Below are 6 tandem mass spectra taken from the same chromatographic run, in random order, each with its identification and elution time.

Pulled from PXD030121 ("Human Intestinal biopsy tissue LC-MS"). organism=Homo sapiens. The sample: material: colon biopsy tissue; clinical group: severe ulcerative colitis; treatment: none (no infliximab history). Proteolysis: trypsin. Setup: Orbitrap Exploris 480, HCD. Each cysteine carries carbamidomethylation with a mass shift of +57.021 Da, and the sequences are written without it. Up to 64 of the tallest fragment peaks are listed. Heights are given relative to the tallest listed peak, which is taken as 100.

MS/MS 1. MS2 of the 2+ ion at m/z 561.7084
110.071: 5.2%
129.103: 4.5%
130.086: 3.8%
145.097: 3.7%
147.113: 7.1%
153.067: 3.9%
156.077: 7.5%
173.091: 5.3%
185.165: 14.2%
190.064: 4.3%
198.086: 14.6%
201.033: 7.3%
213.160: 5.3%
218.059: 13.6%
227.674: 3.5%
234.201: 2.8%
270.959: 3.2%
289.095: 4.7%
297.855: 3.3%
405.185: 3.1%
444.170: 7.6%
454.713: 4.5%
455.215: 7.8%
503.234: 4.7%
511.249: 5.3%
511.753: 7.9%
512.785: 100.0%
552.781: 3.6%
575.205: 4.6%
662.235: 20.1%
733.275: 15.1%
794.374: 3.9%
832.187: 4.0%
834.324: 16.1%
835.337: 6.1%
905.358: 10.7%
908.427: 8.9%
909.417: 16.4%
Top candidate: GCATASMCQH [0.99]
Fragment annotation: 110.071 [imm. H], 156.077 [y1+], 190.064 [a2+], 218.059 [b2+], 289.095 [b3+], 444.170 [y3+], 575.205 [y4+], 662.235 [y5+], 733.275 [y6+], 834.324 [y7+], 905.358 [y8+]
RT (min): 6.3

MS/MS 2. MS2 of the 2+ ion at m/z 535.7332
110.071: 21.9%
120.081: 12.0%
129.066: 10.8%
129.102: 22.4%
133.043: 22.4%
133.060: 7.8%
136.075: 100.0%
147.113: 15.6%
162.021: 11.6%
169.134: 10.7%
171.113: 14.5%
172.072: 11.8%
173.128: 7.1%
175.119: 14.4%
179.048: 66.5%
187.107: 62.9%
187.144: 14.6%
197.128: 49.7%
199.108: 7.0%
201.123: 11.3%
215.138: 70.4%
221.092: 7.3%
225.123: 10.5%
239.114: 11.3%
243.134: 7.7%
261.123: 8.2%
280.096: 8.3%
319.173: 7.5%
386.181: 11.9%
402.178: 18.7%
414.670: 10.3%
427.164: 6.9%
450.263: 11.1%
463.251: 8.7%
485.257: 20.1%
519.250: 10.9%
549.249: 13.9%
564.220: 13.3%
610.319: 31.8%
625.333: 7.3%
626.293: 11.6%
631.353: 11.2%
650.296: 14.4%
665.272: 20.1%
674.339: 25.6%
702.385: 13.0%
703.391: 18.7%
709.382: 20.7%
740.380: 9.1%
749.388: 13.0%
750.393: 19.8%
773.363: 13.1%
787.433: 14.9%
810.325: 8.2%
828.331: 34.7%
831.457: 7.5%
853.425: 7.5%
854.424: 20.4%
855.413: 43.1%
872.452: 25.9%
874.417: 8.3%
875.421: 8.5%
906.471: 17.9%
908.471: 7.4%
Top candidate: EIYTHFTC [0.99]
Fragment annotation: 110.071 [imm. H], 120.081 [imm. F], 133.043 [imm. C(cam)], 136.075 [imm. Y], 179.048 [y1+], 215.138 [a2+], 225.123 [b2-H2O+], 243.134 [b2+], 280.096 [y2+], 386.181 [THF internal], 402.178 [YTH internal], 414.670 [y6++], 427.164 [y3+], 549.249 [YTHF internal], 564.220 [y4+], 626.293 [b5-H2O+], 665.272 [y5+], 773.363 [b6-H2O+], 810.325 [y6-H2O+], 828.331 [y6+], 874.417 [b7-H2O+], 875.421 [b7-H2O+ iso1]
RT (min): 29.6

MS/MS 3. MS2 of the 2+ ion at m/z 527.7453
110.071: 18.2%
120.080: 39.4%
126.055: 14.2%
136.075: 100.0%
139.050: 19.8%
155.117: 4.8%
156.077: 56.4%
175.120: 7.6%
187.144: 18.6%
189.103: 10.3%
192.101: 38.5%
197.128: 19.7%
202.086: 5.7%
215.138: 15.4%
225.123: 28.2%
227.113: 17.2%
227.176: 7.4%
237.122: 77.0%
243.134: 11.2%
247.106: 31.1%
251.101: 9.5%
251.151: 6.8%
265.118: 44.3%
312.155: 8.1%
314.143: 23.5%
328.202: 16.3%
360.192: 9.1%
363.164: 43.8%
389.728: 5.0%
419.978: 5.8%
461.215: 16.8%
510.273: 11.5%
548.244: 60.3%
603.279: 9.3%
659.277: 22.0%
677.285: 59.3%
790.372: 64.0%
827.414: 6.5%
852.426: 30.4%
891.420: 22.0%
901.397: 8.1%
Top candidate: YTIESFSAH [0.99]
Fragment annotation: 110.071 [imm. H], 120.080 [imm. F], 136.075 [imm. Y], 156.077 [y1+], 187.144 [TI-CO internal], 197.128 [TI-H2O internal], 215.138 [TI internal], 225.123 [IE-H2O internal], 227.113 [y2+], 237.122 [a2+], 243.134 [IE internal], 247.106 [b2-H2O+], 265.118 [b2+], 314.143 [y3+], 360.192 [b3-H2O+], 461.215 [y4+], 548.244 [y5+], 659.277 [y6-H2O+], 677.285 [y6+], 790.372 [y7+], 891.420 [y8+]
RT (min): 32.6

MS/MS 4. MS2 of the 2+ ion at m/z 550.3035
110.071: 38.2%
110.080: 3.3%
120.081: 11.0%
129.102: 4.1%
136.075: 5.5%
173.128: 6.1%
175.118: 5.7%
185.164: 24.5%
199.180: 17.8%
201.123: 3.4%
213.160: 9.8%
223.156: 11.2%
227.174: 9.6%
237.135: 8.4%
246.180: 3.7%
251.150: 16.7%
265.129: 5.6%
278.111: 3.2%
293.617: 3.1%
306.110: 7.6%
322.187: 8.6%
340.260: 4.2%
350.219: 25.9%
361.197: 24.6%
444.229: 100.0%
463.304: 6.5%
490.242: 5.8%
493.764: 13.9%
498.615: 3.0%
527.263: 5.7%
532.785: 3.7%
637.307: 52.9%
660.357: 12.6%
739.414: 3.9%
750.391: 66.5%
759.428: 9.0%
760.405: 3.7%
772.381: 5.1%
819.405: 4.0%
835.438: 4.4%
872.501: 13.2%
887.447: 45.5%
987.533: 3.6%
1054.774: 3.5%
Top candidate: IVHLFEWR [0.99]
Fragment annotation: 110.071 [imm. H], 120.081 [imm. F], 175.118 [y1+], 185.164 [a2+], 213.160 [b2+], 223.156 [HL-CO internal], 237.135 [VH internal], 251.150 [HL internal], 350.219 [b3+], 361.197 [y2+], 444.229 [y6++], 463.304 [b4+], 490.242 [y3+], 493.764 [y7++], 527.263 [HLFE internal], 637.307 [y4+], 739.414 [b6+], 750.391 [y5+], 887.447 [y6+]
RT (min): 66.3

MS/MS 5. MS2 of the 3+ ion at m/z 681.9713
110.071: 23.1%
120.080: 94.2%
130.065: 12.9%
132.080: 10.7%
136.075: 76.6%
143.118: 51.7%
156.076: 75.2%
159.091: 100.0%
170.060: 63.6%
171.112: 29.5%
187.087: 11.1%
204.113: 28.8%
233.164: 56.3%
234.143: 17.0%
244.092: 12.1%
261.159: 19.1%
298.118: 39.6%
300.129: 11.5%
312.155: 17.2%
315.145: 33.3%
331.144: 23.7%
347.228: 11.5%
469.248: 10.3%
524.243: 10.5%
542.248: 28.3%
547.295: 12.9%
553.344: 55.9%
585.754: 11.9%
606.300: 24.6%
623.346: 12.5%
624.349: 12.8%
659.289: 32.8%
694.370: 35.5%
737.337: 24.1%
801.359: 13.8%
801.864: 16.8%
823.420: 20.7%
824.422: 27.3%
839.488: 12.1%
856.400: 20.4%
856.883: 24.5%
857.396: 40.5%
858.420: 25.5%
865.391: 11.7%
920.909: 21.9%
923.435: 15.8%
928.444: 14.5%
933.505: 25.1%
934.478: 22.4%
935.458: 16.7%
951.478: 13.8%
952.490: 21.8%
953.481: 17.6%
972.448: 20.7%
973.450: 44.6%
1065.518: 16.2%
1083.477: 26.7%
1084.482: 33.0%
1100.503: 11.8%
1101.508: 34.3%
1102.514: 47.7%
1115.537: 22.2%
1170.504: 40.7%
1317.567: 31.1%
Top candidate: WQQGNIFSCSVMHEALH [0.99]
Fragment annotation: 110.071 [imm. H], 120.080 [imm. F], 156.076 [y1+], 159.091 [imm. W], 233.164 [IF-CO internal], 261.159 [IF internal], 298.118 [b2-NH3+], 300.129 [QGN internal], 315.145 [b2+], 469.248 [y4+], 585.754 [y10++], 606.300 [y5+], 659.289 [y11++], 737.337 [y6+], 801.359 [y14++], 801.864 [y14++ iso1], 856.400 [b7-H2O+], 856.883 [y15-NH3++], 857.396 [b7-NH3+], 865.391 [y15++], 920.909 [y16-NH3++], 923.435 [y8+], 1083.477 [y9+], 1084.482 [y9+ iso1], 1170.504 [y10+], 1317.567 [y11+]
RT (min): 60.5

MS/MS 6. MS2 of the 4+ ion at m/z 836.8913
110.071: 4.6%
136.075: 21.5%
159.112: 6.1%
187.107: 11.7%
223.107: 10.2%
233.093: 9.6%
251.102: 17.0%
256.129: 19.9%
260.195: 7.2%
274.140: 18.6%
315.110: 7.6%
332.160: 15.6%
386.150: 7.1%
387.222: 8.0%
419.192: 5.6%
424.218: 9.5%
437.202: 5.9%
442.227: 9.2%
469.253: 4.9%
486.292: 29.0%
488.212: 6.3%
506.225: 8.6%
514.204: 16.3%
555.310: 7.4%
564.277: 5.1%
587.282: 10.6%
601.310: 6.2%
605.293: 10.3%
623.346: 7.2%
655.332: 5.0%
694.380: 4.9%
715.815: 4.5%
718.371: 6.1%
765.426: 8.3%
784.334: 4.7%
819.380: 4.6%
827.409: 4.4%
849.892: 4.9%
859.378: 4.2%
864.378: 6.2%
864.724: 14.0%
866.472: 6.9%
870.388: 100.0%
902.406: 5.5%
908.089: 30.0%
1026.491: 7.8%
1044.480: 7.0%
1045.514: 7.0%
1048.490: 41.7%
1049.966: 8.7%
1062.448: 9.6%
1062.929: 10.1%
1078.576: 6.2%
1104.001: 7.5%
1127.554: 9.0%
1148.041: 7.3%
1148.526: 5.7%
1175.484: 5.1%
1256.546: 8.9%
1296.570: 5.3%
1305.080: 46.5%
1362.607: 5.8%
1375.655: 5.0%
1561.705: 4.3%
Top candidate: YSVSSVLPGCAQPWNHGETFTCTAAHPELK [0.99]
Fragment annotation: 110.071 [imm. H], 136.075 [imm. Y], 159.112 [SV-CO internal], 187.107 [SV internal], 223.107 [a2+], 233.093 [b2-H2O+], 251.102 [b2+], 256.129 [SVS-H2O internal], 260.195 [y2+], 274.140 [SVS internal], 315.110 [PGC internal], 332.160 [b3-H2O+], 386.150 [PGCA internal], 387.222 [SSVL internal], 419.192 [b4-H2O+], 437.202 [b4+], 486.292 [y4+], 506.225 [b5-H2O+], 514.204 [PGCAQ internal], 564.277 [y10++], 605.293 [b6-H2O+], 623.346 [y5+], 694.380 [y6+], 718.371 [b7-H2O+], 765.426 [y7+], 849.892 [y15++], 866.472 [y8+], 870.388 [y23+++], 908.089 [y24+++], 1026.491 [y9+], 1048.490 [y18++], 1104.001 [y19-NH3++], 1127.554 [y10+], 1148.041 [y20++], 1256.546 [y22++], 1296.570 [y23-NH3++], 1305.080 [y23++], 1375.655 [y12+], 1561.705 [y14+]
RT (min): 59.8